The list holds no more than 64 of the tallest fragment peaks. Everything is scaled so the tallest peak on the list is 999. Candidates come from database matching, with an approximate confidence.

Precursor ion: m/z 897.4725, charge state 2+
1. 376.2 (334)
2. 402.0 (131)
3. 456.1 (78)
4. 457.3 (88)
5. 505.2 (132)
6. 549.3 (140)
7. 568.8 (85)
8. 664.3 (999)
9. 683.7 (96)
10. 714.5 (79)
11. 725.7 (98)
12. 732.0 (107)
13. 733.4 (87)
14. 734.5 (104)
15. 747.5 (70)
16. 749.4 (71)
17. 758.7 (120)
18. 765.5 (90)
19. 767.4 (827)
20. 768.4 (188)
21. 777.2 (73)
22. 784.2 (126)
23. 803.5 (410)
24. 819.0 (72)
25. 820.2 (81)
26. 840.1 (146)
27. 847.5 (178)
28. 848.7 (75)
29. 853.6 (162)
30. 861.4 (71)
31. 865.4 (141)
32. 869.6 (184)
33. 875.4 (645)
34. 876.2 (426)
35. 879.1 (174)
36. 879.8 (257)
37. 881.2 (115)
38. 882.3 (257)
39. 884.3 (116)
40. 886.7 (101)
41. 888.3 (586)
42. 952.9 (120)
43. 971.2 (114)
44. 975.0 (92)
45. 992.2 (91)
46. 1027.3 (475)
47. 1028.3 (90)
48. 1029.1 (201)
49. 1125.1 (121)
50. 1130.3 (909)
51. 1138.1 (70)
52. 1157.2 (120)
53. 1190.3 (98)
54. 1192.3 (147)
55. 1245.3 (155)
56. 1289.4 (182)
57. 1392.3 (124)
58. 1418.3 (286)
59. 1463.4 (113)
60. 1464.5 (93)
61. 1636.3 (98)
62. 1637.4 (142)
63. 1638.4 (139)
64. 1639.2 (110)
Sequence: (tmt)-TAFDTFDYVEK(tmt)
ID confidence: secure, 99%
Competing matches: -
PTMs: a TMT 6/10/11-plex tag on the N-terminus and a TMT 6/10/11-plex tag on K11
Molecular formula: C78[13C]8H126N14[15N]2O25
Monoisotopic mass: 1792.9289 Da
Mass error: +0.9 ppm
Cleavages seen: 9 of 10
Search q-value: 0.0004
Species: Mus musculus
Observed mass: 1792.930 Da
What each peak is:
1. 376.2 (334) [y1]
2. 402.0 (131) [b2]
3. 456.1 (78) [?]
4. 457.3 (88) [?]
5. 505.2 (132) [y2]
6. 549.3 (140) [b3]
7. 568.8 (85) [?]
8. 664.3 (999) [b4]
9. 683.7 (96) [?]
10. 714.5 (79) [?]
11. 725.7 (98) [?]
12. 732.0 (107) [?]
13. 733.4 (87) [?]
14. 734.5 (104) [?]
15. 747.5 (70) [?]
16. 749.4 (71) [y4-H2O]
17. 758.7 (120) [?]
18. 765.5 (90) [?]
19. 767.4 (827) [y4]
20. 768.4 (188) [y4 isotope]
21. 777.2 (73) [?]
22. 784.2 (126) [?]
23. 803.5 (410) [?]
24. 819.0 (72) [?]
25. 820.2 (81) [?]
26. 840.1 (146) [?]
27. 847.5 (178) [?]
28. 848.7 (75) [?]
29. 853.6 (162) [?]
30. 861.4 (71) [?]
31. 865.4 (141) [y5-NH3]
32. 869.6 (184) [?]
33. 875.4 (645) [?]
34. 876.2 (426) [?]
35. 879.1 (174) [?]
36. 879.8 (257) [?]
37. 881.2 (115) [?]
38. 882.3 (257) [y5]
39. 884.3 (116) [a6]
40. 886.7 (101) [?]
41. 888.3 (586) [prec-H2O++]
42. 952.9 (120) [?]
43. 971.2 (114) [?]
44. 975.0 (92) [?]
45. 992.2 (91) [?]
46. 1027.3 (475) [b7]
47. 1028.3 (90) [b7 isotope]
48. 1029.1 (201) [?]
49. 1125.1 (121) [?]
50. 1130.3 (909) [y7]
51. 1138.1 (70) [?]
52. 1157.2 (120) [?]
53. 1190.3 (98) [b8]
54. 1192.3 (147) [?]
55. 1245.3 (155) [y8]
56. 1289.4 (182) [b9]
57. 1392.3 (124) [y9]
58. 1418.3 (286) [b10]
59. 1463.4 (113) [y10]
60. 1464.5 (93) [y10 isotope]
61. 1636.3 (98) [?]
62. 1637.4 (142) [?]
63. 1638.4 (139) [?]
64. 1639.2 (110) [?]

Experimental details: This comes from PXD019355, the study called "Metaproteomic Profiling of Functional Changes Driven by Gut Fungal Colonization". The sample was prepared from Mus musculus. Gnotobiotic mice were colonized with a bacterial consortium, a fungal consortium, both, or kept germ-free to study how gut fungi change the host proteome. Jejunal tissue was analysed with TMT 6-plex labelling, with several samples mixed in each run. Recorded for this sample: material: jejunal tissue. Cleaved with trypsin. Precursors were fragmented using CID; instrument: Orbitrap Fusion Lumos. Fragment tolerance: 0.5 m/z.